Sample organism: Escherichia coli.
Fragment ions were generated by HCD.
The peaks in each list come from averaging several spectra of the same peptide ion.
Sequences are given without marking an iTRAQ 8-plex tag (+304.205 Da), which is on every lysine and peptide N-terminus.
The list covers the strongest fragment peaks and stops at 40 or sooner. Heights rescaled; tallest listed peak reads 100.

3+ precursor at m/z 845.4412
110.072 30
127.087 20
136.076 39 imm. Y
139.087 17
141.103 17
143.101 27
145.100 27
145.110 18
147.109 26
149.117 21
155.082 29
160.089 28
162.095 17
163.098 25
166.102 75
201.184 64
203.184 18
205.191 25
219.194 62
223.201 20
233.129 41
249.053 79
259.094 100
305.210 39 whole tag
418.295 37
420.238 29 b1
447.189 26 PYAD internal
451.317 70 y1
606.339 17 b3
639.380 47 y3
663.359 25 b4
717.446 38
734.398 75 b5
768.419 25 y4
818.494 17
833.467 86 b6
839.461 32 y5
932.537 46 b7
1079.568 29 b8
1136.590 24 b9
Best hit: DSVGAVVM[+15.9949]GPYADLAEGMK (near certain)
Chemical formula: C96[13C]14H180N26[15N]2O35S2
Calculated mass: 2533.3018 Da
Matched intensity: 41%
Backbone bonds with an ion: 12 of 18
Protein: ATP synthase subunit alpha (atpA, P0ABB0)
Protein's organism: Escherichia coli
Residues whose order the peaks leave open: S2-V3, P10-L14, G17-M18